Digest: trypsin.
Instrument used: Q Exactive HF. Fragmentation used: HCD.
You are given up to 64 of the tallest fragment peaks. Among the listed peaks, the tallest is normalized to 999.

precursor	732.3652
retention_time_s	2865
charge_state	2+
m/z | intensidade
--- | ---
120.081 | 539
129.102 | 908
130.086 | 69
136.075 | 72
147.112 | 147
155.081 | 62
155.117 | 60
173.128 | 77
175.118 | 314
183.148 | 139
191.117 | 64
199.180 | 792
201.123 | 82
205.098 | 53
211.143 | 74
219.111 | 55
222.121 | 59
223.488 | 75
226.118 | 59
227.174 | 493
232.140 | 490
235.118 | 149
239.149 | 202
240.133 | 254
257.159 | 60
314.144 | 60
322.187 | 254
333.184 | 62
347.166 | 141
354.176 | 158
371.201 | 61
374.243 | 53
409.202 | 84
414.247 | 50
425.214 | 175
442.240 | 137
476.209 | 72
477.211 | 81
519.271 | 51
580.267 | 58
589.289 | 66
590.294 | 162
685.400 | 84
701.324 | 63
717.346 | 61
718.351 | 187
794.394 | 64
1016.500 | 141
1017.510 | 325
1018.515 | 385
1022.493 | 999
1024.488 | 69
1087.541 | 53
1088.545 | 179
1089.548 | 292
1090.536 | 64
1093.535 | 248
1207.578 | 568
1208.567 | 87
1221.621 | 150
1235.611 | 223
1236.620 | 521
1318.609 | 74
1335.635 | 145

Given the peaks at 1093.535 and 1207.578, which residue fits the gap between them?
The interval measures 114.043 and matches asparagine (N), residue mass 114.043.

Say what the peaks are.
120.081 (immonium F) | 175.118 (y1) | 239.149 (b2-18) | 240.133 (b2-17) | 257.159 (b2) | 314.144 (int(QNA)) | 322.187 (y2) | 354.176 (b3-17) | 371.201 (b3) | 414.247 (a4) | 425.214 (b4-17) | 442.240 (b4) | 580.267 (y4) | 794.394 (y6) | 1022.493 (y8) | 1093.535 (y9) | 1207.578 (y10) | 1318.609 (y11-17) | 1335.635 (y11)

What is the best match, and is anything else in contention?
KQNAPMTLEEFR
Estimated probability: 99%